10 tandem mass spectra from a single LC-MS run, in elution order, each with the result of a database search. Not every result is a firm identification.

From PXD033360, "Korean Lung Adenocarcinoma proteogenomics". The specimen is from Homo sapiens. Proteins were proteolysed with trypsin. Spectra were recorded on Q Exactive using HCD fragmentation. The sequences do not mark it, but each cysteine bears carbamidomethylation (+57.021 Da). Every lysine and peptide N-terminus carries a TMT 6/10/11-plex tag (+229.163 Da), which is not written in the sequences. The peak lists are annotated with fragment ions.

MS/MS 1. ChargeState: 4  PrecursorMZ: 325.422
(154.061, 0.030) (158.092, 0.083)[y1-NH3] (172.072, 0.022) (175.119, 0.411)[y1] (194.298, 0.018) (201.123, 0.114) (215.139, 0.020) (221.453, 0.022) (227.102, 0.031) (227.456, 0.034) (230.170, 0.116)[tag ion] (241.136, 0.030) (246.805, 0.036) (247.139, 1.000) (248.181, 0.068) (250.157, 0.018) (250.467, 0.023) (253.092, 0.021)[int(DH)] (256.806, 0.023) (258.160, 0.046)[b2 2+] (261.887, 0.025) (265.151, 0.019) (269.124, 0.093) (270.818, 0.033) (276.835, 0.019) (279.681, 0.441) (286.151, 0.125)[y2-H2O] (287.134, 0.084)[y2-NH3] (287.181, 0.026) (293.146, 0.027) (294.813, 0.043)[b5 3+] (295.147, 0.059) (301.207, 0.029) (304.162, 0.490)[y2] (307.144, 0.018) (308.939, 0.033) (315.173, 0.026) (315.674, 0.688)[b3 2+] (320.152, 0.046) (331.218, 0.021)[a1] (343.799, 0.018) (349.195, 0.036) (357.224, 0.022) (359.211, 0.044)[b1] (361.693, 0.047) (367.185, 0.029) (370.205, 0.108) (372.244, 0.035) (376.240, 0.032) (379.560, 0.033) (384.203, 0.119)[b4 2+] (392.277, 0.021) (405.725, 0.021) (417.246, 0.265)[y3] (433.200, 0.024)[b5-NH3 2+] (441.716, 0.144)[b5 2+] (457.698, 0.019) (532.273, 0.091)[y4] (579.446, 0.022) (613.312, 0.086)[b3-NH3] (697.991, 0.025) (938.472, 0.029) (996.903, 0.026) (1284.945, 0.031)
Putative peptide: ERDHDLER
Certainty: very high

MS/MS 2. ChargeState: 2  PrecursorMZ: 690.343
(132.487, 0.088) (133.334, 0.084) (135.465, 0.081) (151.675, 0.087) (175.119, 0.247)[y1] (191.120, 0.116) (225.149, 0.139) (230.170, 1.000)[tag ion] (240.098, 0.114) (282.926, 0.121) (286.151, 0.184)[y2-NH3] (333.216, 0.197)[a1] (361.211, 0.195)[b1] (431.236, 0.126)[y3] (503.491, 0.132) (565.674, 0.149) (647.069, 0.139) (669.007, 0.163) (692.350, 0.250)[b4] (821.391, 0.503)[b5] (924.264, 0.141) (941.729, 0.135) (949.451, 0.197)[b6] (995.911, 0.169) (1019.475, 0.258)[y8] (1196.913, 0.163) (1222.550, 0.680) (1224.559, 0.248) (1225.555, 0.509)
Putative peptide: MTTEEQQQR
Certainty: moderate

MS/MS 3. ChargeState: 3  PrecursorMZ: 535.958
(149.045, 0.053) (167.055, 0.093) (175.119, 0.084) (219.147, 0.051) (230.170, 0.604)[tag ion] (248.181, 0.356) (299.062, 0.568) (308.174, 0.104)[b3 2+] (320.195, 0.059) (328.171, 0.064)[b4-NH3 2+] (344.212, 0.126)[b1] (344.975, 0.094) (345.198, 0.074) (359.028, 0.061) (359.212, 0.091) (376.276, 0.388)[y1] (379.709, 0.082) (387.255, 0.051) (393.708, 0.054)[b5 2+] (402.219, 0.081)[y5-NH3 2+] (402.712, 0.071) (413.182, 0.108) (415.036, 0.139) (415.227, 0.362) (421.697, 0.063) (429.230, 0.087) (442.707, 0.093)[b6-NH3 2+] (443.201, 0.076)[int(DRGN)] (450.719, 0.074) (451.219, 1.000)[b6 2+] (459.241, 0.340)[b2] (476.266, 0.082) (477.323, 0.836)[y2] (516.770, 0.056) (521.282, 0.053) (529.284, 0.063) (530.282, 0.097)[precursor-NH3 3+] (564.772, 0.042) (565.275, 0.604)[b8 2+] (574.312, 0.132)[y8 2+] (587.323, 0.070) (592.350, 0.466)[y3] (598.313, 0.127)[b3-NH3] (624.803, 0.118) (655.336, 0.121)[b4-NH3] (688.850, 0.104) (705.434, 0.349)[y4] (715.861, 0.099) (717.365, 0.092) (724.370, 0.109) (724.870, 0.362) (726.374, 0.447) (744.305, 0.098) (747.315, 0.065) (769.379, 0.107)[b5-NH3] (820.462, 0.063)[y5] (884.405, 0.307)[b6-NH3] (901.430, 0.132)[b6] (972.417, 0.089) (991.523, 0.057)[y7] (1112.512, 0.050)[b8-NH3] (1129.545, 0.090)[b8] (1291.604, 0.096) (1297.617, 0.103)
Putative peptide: NDRGNDLDTK
Certainty: very high

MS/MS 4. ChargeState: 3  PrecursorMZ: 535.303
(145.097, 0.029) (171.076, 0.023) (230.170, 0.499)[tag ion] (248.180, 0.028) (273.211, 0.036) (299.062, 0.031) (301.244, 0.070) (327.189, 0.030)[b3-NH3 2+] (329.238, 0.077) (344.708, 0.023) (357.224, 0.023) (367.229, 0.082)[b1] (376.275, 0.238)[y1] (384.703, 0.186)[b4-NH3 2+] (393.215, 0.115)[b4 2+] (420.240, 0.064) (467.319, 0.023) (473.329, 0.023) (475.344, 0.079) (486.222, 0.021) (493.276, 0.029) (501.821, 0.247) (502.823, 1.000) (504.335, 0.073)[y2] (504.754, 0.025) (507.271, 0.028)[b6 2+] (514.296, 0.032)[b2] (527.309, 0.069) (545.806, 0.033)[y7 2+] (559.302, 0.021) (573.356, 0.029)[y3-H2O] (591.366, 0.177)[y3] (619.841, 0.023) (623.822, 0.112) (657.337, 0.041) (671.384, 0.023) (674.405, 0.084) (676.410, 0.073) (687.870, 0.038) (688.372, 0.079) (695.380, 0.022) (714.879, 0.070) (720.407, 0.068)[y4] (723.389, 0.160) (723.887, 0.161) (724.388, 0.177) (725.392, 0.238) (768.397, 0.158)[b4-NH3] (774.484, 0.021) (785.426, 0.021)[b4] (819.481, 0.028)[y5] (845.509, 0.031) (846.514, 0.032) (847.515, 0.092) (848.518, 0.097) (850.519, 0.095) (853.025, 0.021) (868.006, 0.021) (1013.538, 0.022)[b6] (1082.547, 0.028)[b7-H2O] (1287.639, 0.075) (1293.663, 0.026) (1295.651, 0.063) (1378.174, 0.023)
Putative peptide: HFRDVESQK
Certainty: very high

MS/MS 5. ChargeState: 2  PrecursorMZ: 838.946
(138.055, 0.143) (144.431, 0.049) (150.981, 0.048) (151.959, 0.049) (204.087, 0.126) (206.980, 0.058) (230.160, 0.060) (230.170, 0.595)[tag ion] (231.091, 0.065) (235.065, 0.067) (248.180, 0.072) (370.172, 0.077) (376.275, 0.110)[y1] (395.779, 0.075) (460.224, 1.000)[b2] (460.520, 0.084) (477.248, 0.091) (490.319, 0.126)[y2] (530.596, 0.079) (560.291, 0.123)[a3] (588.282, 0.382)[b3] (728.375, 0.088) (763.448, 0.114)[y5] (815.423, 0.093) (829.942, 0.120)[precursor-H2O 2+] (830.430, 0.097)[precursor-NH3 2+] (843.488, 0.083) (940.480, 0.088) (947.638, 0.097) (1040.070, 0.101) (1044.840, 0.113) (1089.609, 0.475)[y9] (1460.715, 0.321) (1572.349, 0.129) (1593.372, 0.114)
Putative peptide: DDQPSAASSVNK
Certainty: high

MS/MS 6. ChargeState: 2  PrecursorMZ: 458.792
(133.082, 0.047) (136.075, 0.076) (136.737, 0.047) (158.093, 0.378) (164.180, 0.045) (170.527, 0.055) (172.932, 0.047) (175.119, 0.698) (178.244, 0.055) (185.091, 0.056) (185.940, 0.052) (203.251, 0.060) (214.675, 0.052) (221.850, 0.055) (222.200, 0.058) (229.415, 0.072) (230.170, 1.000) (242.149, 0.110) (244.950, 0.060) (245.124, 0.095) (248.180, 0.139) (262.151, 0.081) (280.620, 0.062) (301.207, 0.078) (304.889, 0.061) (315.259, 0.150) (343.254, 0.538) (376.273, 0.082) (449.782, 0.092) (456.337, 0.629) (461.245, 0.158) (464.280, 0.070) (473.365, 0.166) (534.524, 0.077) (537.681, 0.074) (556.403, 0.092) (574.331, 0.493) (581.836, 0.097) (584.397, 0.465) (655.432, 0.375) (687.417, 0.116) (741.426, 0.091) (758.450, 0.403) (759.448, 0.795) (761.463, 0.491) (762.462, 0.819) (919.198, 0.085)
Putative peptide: no peptide assigned

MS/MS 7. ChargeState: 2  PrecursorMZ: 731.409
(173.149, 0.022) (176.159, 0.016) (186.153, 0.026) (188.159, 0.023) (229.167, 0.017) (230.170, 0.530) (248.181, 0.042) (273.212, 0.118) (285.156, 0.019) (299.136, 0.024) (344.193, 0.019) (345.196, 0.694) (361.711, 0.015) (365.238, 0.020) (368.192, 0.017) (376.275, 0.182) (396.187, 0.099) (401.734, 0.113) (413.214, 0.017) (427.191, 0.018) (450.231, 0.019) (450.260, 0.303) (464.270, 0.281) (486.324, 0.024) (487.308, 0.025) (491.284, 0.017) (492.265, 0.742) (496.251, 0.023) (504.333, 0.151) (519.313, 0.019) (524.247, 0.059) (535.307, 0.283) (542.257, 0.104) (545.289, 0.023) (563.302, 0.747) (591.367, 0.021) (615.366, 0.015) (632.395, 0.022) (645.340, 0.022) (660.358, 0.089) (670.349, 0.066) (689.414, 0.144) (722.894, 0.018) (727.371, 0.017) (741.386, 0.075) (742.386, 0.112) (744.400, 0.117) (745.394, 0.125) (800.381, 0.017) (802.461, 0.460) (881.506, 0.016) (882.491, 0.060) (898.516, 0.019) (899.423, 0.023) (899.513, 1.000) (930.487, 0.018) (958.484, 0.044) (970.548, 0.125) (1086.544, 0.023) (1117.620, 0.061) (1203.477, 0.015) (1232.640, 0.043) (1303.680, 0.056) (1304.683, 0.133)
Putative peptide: no confident match

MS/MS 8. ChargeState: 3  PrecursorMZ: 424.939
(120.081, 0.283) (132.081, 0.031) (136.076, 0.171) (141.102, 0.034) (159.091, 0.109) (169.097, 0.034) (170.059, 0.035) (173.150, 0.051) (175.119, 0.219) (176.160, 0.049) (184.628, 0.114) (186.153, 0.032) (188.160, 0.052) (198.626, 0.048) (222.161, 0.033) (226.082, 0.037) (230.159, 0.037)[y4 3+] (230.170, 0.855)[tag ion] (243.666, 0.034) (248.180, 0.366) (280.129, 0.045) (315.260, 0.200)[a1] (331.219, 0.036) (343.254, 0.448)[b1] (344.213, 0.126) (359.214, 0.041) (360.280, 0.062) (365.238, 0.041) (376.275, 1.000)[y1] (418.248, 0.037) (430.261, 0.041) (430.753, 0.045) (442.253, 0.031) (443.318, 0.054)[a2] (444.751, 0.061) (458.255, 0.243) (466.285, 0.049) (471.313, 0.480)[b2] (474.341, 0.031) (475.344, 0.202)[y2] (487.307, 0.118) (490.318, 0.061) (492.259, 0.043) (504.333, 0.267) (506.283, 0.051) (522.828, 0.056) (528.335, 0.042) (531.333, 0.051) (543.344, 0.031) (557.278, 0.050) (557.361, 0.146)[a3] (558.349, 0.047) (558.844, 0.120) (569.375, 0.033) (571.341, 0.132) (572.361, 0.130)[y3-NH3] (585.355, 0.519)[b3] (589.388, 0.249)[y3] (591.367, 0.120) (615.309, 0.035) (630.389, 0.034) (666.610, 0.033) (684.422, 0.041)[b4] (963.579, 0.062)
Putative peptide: IQNVNVK
Certainty: high

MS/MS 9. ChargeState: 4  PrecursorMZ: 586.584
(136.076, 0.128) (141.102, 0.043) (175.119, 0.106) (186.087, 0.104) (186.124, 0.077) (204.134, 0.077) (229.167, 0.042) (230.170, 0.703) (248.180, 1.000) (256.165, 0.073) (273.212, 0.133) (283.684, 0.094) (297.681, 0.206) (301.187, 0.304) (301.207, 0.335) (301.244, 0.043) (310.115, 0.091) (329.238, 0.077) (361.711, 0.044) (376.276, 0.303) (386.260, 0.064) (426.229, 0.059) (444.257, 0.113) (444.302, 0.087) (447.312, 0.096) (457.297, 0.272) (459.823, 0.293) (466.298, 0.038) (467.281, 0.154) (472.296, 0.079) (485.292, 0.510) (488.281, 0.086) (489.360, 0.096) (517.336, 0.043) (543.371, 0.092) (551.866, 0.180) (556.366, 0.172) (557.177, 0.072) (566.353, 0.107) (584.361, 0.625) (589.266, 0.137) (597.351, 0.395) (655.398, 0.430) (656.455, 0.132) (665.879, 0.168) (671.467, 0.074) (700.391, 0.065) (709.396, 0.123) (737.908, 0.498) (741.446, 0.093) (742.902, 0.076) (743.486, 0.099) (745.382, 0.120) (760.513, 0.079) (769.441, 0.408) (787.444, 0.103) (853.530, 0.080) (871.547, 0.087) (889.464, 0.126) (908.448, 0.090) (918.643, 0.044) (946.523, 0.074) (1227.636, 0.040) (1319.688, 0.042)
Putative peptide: unassigned

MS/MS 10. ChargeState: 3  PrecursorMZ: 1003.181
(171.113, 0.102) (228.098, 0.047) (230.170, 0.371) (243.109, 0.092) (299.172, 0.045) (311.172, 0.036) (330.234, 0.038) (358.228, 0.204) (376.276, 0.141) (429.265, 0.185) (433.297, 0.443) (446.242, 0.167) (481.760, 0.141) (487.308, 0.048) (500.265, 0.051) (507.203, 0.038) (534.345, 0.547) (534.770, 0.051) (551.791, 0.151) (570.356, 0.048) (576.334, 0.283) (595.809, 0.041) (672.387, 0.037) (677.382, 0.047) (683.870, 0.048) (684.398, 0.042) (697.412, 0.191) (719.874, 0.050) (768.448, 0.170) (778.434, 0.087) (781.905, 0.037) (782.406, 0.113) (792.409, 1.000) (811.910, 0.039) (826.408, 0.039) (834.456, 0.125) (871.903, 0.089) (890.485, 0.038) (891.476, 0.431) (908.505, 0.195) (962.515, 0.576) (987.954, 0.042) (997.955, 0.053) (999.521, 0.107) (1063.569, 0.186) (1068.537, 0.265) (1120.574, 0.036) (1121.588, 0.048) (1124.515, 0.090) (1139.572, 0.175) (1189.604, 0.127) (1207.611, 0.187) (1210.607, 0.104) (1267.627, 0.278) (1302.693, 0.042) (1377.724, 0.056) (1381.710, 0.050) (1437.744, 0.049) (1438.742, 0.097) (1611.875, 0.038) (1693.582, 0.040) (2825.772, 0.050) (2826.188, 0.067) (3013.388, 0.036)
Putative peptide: unassigned